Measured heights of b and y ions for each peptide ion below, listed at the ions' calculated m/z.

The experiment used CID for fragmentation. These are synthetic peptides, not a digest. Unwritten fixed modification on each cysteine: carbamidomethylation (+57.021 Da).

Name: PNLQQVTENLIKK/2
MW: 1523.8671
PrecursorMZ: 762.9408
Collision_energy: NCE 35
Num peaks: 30
212.103 1 b2
275.208 16 y2
325.187 25 b3
372.734 1 y6++
388.292 10 y3
423.258 2 y7++
453.246 24 b4
472.792 1 y8++
501.376 8 y4
536.822 5 y9++
581.304 23 b5
600.851 6 y10++
615.419 34 y5
657.393 37 y11++
680.373 32 b6
689.888 6 b12++
714.414 37 y12++
744.461 40 y6
781.420 9 b7
845.509 100 y7
910.463 17 b8
944.578 68 y8
1024.506 13 b9
1072.636 70 y9
1137.590 25 b10
1200.695 43 y10
1250.674 30 b11
1313.779 24 y11
1378.769 8 b12
1427.822 2 y12

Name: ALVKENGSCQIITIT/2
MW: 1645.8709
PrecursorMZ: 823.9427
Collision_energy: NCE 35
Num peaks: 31
233.150 1 y2
284.197 4 b3
334.197 12 y3
400.219 3 b8++
412.292 8 b4
447.281 11 y4
480.234 6 b9++
541.334 9 b5
544.264 4 b10++
560.365 5 y5
600.806 16 b11++
655.377 16 b6
657.348 30 b12++
682.348 10 y12++
688.424 6 y6
707.872 100 b13++
712.399 10 b7
764.414 92 b14++
788.424 14 y14++
799.431 11 b8
848.455 3 y7
935.487 4 y8
959.461 8 b9
992.508 4 y9
1087.520 11 b10
1106.551 7 y10
1200.604 34 b11
1235.594 3 y11
1313.688 68 b12
1363.689 2 y12
1414.736 8 b13

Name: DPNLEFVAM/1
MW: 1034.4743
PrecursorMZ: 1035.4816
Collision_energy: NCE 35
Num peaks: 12
320.164 1 y3
327.130 1 b3
440.214 2 b4
467.232 1 y4
569.257 10 b5
596.275 1 y5
709.359 1 y6
716.325 22 b6
815.393 100 b7
823.402 1 y7
886.430 78 b8
920.455 1 y8

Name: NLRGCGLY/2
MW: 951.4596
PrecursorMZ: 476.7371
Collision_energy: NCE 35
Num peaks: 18
182.081 46 y1
221.132 1 b4++
228.134 4 b2
295.165 9 y2
301.147 1 b5++
329.658 1 b6++
352.187 4 y3
384.235 9 b3
386.200 25 b7++
419.716 3 y7++
441.257 4 b4
512.217 1 y4
569.239 5 y5
601.287 11 b5
658.309 15 b6
725.340 19 y6
771.393 100 b7
838.424 1 y7

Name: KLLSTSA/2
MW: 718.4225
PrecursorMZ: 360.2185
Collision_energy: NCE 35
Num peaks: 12
177.087 44 y2
242.186 23 b2
272.179 1 b5++
278.135 13 y3
315.695 11 b6++
355.270 5 b3
365.167 38 y4
442.302 18 b4
478.251 29 y5
543.350 43 b5
591.335 1 y6
630.382 100 b6

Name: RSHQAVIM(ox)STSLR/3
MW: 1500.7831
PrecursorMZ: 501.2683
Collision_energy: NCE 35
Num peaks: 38
144.605 1 y2++
175.119 3 y1
191.103 2 b3++
238.645 1 y4++
244.140 3 b2
255.133 39 b4++
282.161 3 y5++
288.203 3 y2
290.651 100 b5++
340.185 82 b6++
355.679 8 y6++
375.235 13 y3
381.199 24 b3
396.727 49 b7++
412.221 30 y7++
461.755 13 y8++
470.245 74 b8++
476.283 18 y4
509.258 6 b4
513.761 7 b9++
561.303 4 y10++
563.315 66 y5
564.285 22 b10++
580.295 28 b5
607.801 1 b11++
629.832 3 y11++
664.343 2 b12++
673.348 1 y12++
679.363 53 b6
710.350 73 y6
792.448 12 b7
823.434 48 y7
922.503 12 y8
939.483 1 b8
993.540 4 y9
1026.515 1 b9
1121.598 1 y10
1127.563 1 b10

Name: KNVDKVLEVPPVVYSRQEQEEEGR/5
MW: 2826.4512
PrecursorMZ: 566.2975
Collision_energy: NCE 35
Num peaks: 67
175.119 1 y1
181.095 1 y3++
228.806 1 b6+++
229.124 1 b4++
232.140 2 y2
243.145 1 b2
245.616 1 y4++
293.171 1 b5++
309.515 1 b8+++
310.138 1 y5++
342.214 1 b3
342.538 1 b9+++
361.183 4 y3
374.167 1 y6++
374.889 4 b10+++
387.515 1 y9+++
399.248 1 b7++
407.240 12 b11+++
416.525 1 y10+++
440.262 4 b12+++
457.241 1 b4
463.769 2 b8++
470.880 26 y11+++
473.285 14 b13+++
490.226 8 y4
503.902 20 y12+++
513.303 14 b9++
527.640 9 b14+++
536.925 2 y13+++
556.650 10 b15+++
561.830 1 b10++
569.276 1 y14+++
580.768 7 y9++
585.336 7 b5
601.627 1 y15+++
608.684 3 b16+++
610.356 4 b11++
619.268 6 y5
624.284 31 y10++
634.650 1 y16+++
651.370 5 b17+++
659.890 61 b12++
684.404 2 b6
694.385 9 b18+++
705.816 100 y11++
709.424 52 b13++
737.071 6 b19+++
747.327 4 y6
748.382 2 y19+++
755.350 37 y12++
780.085 7 b20+++
790.956 3 b14++
791.080 3 y20+++
797.488 1 b7
804.884 3 y13++
829.422 1 y21+++
834.472 1 b15++
862.445 1 y22+++
876.369 1 y7
912.523 1 b16++
926.531 1 b8
951.471 1 y16++
976.552 1 b17++
1004.428 1 y8
1025.599 1 b9
1072.535 1 y18++
1169.624 1 b20++